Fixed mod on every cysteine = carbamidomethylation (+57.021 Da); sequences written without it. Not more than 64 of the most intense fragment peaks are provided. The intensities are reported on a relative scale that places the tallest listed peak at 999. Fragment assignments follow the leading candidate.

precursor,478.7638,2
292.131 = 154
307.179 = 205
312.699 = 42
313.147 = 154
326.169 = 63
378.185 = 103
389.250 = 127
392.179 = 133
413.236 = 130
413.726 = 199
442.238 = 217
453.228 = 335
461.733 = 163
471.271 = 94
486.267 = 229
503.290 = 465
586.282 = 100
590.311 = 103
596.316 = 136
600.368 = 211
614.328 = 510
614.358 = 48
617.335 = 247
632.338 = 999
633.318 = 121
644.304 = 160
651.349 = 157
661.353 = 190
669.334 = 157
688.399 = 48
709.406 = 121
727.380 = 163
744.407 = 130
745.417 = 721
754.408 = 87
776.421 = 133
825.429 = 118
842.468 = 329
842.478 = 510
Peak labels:
307.179  b3-H2O+
389.250  y3+
486.267  y4-NH3+
503.290  y4+
614.328  y5-H2O+
632.338  y5+
745.417  y6+
842.478  y7+
Plausible peptides: {"NPLENTLR": "high"}
PTMs: none
Error: +4.5 ppm
Explained intensity: 45%
Bonds covered: 5 of 7
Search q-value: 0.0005
Precursor neutral mass: 955.513 Da
Order not fixed by the main ion series: T6-R8

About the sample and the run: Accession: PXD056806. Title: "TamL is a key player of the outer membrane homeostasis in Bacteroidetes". Species: Flavobacterium johnsoniae. Recorded for this sample: medium: CYE medium. Protease used: trypsin. Tandem mass spectra were obtained on timsTOF Pro.